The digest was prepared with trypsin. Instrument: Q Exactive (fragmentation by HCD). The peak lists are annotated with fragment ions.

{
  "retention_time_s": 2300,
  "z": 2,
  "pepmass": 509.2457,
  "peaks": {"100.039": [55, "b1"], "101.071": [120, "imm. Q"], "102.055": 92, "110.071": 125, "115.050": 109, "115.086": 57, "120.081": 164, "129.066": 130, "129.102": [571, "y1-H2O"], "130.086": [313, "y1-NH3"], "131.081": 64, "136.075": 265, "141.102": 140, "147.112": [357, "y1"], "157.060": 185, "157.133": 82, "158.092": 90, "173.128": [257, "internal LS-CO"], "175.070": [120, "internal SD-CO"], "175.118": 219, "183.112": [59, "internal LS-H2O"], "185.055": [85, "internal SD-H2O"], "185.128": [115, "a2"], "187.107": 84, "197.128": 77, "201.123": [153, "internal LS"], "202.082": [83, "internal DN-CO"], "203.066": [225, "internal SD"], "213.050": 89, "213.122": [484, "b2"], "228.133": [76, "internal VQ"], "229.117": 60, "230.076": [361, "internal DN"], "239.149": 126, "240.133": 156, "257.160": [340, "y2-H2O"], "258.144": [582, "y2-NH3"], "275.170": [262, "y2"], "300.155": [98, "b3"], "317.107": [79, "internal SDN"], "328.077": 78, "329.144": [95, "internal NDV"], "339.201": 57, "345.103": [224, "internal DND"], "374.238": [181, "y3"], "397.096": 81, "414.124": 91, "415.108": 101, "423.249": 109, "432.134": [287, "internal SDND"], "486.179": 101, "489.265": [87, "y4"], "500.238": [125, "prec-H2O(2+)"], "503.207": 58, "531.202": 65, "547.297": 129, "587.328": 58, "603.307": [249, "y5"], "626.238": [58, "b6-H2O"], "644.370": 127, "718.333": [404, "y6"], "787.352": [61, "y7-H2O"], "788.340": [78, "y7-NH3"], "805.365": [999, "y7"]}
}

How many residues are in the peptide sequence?
Length: 9 residues.

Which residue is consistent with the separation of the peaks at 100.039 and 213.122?
The peaks are 113.083 apart, matching leucine or isoleucine (L/I) with residue mass 113.084.

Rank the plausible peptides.
(ac)-GLSDNDVQK
Certainty: 0.99
Could also be: none

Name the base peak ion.
That peak, m/z 805.365, is y7: the last 7 residues (SDNDVQK), charge 1+.

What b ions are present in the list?
b1, b2 and b3.

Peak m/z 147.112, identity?
That's y1 at m/z 147.112, in other words the last residue (K), charge 1+.